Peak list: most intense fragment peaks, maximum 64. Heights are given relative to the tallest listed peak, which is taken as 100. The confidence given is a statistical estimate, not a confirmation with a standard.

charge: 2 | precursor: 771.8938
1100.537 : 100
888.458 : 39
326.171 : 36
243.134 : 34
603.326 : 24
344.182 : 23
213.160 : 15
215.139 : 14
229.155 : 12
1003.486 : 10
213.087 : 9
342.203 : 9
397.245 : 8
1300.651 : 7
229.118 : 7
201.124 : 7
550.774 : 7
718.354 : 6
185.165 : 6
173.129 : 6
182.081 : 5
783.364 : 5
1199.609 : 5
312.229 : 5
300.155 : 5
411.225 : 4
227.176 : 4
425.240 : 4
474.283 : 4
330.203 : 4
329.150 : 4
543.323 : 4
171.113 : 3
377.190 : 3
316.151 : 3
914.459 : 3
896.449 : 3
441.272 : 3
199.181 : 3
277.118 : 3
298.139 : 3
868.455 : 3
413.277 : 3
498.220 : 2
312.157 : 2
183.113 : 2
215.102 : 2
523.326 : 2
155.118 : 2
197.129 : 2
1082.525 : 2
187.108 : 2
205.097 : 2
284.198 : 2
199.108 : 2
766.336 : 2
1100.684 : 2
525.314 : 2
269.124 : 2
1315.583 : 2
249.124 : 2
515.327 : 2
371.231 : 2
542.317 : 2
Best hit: LETVPDGIDERIW
How sure: secure
Modified residues: none
Formula: C69H107N17O23
Mass error: +0.3 ppm
Share of listed intensity explained: 71%
Bond coverage: 9 of 12
Protein: Nucleoporin Nup54 alpha-helical domain-containing protein (npp-1, Q9U3B9)
Residues: 439-451
Protein's organism: Caenorhabditis elegans
Residues the ladder does not order: L1-E2, G7-I8, R11-I12
Fragment annotation:
1100.537 : 100 "y(9)"
888.458 : 39 "y(7)"
326.171 : 36 "b(3)-18"
243.134 : 34 "b(2)"
603.326 : 24 "y(4)"
344.182 : 23 "b(3)"
213.160 : 15 "unassigned"
215.139 : 14 "a(2)"
229.155 : 12 "unassigned"
1003.486 : 10 "y(8)"
213.087 : 9 "int(PD)"
342.203 : 9 "unassigned"
397.245 : 8 "unassigned"
1300.651 : 7 "y(11)"
229.118 : 7 "int(ID)"
201.124 : 7 "int(TV)"
550.774 : 7 "y(9)^2+"
718.354 : 6 "y(5)"
185.165 : 6 "unassigned"
173.129 : 6 "int(TV-28)"
182.081 : 5 "unassigned"
783.364 : 5 "unassigned"
1199.609 : 5 "y(10)"
312.229 : 5 "unassigned"
300.155 : 5 "unassigned"
411.225 : 4 "unassigned"
227.176 : 4 "unassigned"
425.240 : 4 "b(4)-18"
474.283 : 4 "y(3)"
330.203 : 4 "unassigned"
329.150 : 4 "unassigned"
543.323 : 4 "unassigned"
171.113 : 3 "int(GI)"
377.190 : 3 "unassigned"
316.151 : 3 "unassigned"
914.459 : 3 "unassigned"
896.449 : 3 "unassigned"
441.272 : 3 "unassigned"
199.181 : 3 "unassigned"
277.118 : 3 "unassigned"
298.139 : 3 "unassigned"
868.455 : 3 "unassigned"
413.277 : 3 "unassigned"
498.220 : 2 "int(PDGID)"
312.157 : 2 "int(VPD)"
183.113 : 2 "int(TV-18)"
215.102 : 2 "unassigned"
523.326 : 2 "unassigned"
155.118 : 2 "unassigned"
197.129 : 2 "int(VP)"
1082.525 : 2 "y(9)-18"
187.108 : 2 "unassigned"
205.097 : 2 "y(1)"
284.198 : 2 "unassigned"
199.108 : 2 "unassigned"
766.336 : 2 "unassigned"
1100.684 : 2 "unassigned"
525.314 : 2 "unassigned"
269.124 : 2 "unassigned"
1315.583 : 2 "unassigned"
249.124 : 2 "unassigned"
515.327 : 2 "unassigned"
371.231 : 2 "unassigned"
542.317 : 2 "unassigned"

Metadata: The sample was taken from Caenorhabditis elegans. Sample details: strain: syp-4::ha(ie29); gfp::cosa-1(meIs8); genotype: HA-tagged SYP-4, GFP-tagged COSA-1; material: meiotic nuclei from germline; time: young adult (48 hours after L1); medium: peptone-enriched nematode growth medium with E. coli OP50; treatment: bait: anti-HA antibody (SYP-4::HA); extract: anti-HA immunoprecipitation, in-gel digestion. Digestion enzyme: chymotrypsin.